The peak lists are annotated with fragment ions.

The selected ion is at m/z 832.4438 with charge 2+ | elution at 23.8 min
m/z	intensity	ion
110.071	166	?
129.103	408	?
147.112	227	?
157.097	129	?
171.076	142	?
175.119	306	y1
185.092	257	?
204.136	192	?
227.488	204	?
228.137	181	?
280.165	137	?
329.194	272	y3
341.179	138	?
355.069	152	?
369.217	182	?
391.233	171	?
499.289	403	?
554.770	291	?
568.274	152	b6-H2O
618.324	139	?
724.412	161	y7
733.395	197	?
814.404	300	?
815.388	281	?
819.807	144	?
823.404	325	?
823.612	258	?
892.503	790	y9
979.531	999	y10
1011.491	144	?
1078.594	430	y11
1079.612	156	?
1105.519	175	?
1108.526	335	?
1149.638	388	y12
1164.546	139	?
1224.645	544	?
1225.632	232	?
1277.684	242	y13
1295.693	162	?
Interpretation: ETGVQAVSPAPAQVPGR
Certainty: 99%
Calculated mass: 1662.8689 Da
Precursor error: +2.5 ppm
Backbone bonds with an ion: 8 of 16
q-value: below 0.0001
Precursor neutral mass: 1662.873 Da
Stretches of unproven order: E1-V4, P9-A10, P11-V14, P15-G16

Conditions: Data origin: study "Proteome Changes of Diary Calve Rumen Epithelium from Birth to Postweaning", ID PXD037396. The specimen is from Bos taurus. Enzymatic digestion was performed using trypsin. Mass spectrometer Q Exactive HF, fragmentation HCD.